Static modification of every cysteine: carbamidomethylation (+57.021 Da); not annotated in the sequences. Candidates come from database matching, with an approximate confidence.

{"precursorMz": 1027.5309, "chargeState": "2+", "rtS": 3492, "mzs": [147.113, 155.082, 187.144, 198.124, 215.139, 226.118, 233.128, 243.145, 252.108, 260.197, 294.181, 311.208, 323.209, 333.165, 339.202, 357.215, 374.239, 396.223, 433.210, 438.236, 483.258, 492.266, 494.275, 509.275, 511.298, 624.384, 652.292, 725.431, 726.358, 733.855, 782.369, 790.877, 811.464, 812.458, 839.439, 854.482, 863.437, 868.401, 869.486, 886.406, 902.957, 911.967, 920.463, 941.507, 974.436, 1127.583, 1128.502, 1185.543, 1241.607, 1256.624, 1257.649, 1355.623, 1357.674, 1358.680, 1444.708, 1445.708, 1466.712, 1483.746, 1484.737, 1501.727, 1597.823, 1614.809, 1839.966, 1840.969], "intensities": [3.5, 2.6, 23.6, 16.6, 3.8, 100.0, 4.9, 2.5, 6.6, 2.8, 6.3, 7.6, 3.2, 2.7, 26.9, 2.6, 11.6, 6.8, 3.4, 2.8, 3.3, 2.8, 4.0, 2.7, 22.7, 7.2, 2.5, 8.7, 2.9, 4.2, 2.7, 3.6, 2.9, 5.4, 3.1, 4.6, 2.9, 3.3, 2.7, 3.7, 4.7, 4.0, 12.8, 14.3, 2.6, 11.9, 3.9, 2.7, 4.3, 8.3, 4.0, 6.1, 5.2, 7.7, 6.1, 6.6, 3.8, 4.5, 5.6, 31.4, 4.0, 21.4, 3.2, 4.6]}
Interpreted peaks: y1 +K at 147.113, y2 +L at 260.197, y3 +N at 374.239, y4 +H at 511.298, y5 +L at 624.384, y6 +T at 725.431, y7 +E at 854.482, y8 +S at 941.507, y9 +W at 1127.583, y10 +E at 1256.624, y11 +T at 1357.674, y12 +S at 1444.708, y13 +G at 1501.727, y14 +I at 1614.809, y16²⁺ +PQ at 920.463, b2 +TI at 215.139, y3-NH3 at 357.215, y4-NH3 at 494.275, b3-H2O at 294.181, a2 at 187.144, int. PQ-CO at 198.124, int. PQ at 226.118, int. HN at 252.108, int. IPQ at 339.202, int. PQIG at 396.223, int. PQIGS at 483.258, y11 iso1 at 1358.680, y12 iso1 at 1445.708
ID: TIPQIGSTEWSETLHNLK
Estimated confidence: 99%
Lower-ranked matches: none in contention
Theoretical neutral mass: 2053.0480 Da | Mass error: -0.4 ppm | Intensity explained: 74% | Cleavages seen: 15 of 17 | Source protein: S-methyl-5'-thioadenosine phosphorylase (MTAP, Q13126) | Position in protein: 254-271 | Protein's organism: Homo sapiens

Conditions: The biological source of the sample is Homo sapiens. Sample details: clinical group: histologically normal; time: adult; material: monocytes; extract: basic reversed-phase peptide fractionation; method: basic reversed-phase fractionation, LTQ Orbitrap Elite; fraction: 22. Note that fragmentation was by HCD.